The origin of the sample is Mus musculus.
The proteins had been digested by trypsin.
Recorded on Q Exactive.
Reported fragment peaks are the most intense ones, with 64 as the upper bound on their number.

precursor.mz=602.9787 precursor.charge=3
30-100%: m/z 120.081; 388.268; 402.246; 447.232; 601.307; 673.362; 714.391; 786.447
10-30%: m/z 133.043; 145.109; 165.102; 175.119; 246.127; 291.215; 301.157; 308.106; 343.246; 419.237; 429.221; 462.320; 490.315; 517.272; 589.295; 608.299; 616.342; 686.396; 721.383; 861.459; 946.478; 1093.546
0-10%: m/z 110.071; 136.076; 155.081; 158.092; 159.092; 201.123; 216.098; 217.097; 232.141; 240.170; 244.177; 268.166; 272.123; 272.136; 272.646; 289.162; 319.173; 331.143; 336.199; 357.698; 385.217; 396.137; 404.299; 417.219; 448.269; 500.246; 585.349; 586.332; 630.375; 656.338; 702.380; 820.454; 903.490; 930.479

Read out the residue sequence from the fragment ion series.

The 3+ precursor at m/z 602.9787 corresponds to a neutral mass of 1805.914 Da.

With water plus a proton (19.018) as the starting point, the y ladder from the C-terminus reads:
y1 175.119: +156.101 = R
y2 289.162: +114.043 = N
y3 402.246: +113.084 = L/I
y4 517.272: +115.026 = D
y5 616.342: +99.070 = V
y6 673.362: +57.020 = G
y7 786.447: +113.085 = L/I
y8 946.478: +160.031 = C(+57.02)
y9 1093.546: +147.068 = F
Step from the last y ion to MH+: 713.38 = a stretch that the mass alone does not identify

b ions in order from the N-terminus, measured from a proton (1.007):
b1 232.141: +231.134 = S with the terminal +144.10
b2 319.173: +87.032 = S
b3 447.232: +128.059 = Q
b5 601.307: +154.075 = perhaps G + P (order unknown)
b6 714.391: +113.084 = L/I
b7 861.459: +147.068 = F

Reading, N- to C-terminus: (itraq4)-SSQ<154.075>LFC(cam)LGVDLNR (unresolved stretches are given as masses). Each L may be isoleucine.

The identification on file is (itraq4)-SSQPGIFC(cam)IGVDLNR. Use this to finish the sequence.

PG accounts for the 154.075 gap (calc. 154.074).
The peptide's calculated mass is 1805.922 Da.

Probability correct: 99%
Peak assignments: 120.081 -> Imm-F | 133.043 -> Imm-C(cam) | 145.109 -> cleaved tag | 155.081 -> int(PG) | 158.092 -> y1-17 | 175.119 -> y1 | 216.098 -> int(SQ) | 232.141 -> b1 | 268.166 -> int(PGI) | 272.123 -> int(GVD) | 272.136 -> y2-17 | 289.162 -> y2 | 308.106 -> int(FC(cam)) | 319.173 -> b2 | 331.143 -> int(C(cam)IG) | 385.217 -> y3-17 | 402.246 -> y3 | 419.237 -> a3 | 429.221 -> b3-18 | 447.232 -> b3 | 500.246 -> y4-17 | 517.272 -> y4 | 601.307 -> b5 | 616.342 -> y5 | 656.338 -> y6-17 | 673.362 -> y6 | 686.396 -> a6 | 714.391 -> b6 | 786.447 -> y7 | 861.459 -> b7 | 946.478 -> y8 | 1093.546 -> y9